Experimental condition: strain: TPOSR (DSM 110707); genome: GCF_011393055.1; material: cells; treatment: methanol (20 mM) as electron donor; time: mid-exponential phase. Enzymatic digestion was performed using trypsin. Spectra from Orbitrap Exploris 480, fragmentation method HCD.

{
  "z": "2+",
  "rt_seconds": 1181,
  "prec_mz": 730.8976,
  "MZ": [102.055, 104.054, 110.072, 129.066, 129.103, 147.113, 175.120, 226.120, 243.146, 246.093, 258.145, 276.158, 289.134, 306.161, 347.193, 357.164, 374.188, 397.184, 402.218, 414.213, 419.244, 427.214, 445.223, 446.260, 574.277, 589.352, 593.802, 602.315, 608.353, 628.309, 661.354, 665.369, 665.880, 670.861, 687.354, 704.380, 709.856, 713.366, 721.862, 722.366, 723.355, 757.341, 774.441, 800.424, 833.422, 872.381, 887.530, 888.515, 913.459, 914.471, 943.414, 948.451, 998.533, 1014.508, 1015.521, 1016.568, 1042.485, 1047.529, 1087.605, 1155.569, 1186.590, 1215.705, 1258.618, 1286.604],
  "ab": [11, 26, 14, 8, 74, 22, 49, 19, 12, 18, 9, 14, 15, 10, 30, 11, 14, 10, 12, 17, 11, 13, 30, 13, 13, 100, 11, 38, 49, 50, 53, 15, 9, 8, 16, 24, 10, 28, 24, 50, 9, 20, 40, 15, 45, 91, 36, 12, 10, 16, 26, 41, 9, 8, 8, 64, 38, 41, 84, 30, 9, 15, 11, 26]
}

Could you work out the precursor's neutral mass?
1459.781 Da, found by subtracting 1.00728 from the m/z and multiplying the difference by 2.

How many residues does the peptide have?
13 residues.

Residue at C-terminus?
Lysine (K)

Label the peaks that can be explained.
y1 = 147.113, y2 = 276.158, y3 = 347.193, y4 = 446.260, y6 = 661.354, y7 = 774.441, y8 = 887.530, y9 = 1016.568, y10 = 1087.605, y11 = 1215.705, y11++ = 608.353, y12++ = 665.369, b2 = 246.093, b3 = 374.188, b4 = 445.223, b6 = 687.354, b9 = 1015.521, y1-H2O = 129.103, y2-H2O = 258.145, b3-NH3 = 357.164, b4-H2O = 427.214, imm(E) = 102.055, imm(M) = 104.054

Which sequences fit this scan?
MNKAELISQVAEK
Estimated confidence: very strong, 99%

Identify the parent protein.
DNA-binding protein HU-beta (SAMN02745219_01013, A0A1M6DV52, Desulfofundulus thermosubterraneus), residues 1 to 13.

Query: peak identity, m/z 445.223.
It is b4 at m/z 445.223: the first 4 residues (MNKA), charge 1+.

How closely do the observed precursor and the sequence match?
Calculation gives m/z 730.8925, hence an error of +7.0 ppm.